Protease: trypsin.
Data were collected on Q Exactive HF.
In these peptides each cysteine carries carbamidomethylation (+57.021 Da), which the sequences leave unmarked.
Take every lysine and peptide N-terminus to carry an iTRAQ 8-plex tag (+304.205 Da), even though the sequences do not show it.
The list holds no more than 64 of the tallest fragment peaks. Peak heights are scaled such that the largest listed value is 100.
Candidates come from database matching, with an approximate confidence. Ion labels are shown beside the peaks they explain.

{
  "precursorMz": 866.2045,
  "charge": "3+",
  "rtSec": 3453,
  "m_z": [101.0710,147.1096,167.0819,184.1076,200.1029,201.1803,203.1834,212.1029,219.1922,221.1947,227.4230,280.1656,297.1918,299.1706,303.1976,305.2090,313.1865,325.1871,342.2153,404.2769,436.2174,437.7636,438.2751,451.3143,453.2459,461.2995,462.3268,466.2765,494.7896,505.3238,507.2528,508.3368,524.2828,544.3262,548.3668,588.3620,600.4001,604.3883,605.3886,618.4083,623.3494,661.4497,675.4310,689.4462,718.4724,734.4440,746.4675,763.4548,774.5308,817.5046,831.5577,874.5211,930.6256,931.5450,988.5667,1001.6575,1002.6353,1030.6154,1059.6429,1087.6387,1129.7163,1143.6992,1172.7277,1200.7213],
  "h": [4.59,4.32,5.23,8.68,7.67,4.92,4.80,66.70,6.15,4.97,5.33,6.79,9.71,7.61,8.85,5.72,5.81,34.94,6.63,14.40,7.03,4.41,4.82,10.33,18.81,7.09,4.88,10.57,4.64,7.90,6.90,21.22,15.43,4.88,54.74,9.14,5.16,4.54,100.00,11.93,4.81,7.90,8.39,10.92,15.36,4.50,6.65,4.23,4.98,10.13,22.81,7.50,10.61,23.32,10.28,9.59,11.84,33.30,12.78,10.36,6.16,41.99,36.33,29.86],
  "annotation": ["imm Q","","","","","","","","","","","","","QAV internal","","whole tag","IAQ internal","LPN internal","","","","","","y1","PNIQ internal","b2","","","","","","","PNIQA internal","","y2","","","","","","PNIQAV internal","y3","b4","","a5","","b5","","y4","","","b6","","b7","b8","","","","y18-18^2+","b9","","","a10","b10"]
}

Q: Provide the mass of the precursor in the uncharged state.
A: Computed: 2595.592 Da. Method: (m/z − 1.00728) × 3.

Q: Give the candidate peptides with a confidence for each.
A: GVTIAQGGVLPNIQAVLLPK
ID confidence: high, 98%

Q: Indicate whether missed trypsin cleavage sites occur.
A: Missed sites: 0.

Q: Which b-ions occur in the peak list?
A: b2, b4, b5, b6, b7, b8, b9 and b10.

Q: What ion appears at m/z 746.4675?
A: m/z 746.4675 is identified as b5, representing the first 5 residues (GVTIA), charge 1+.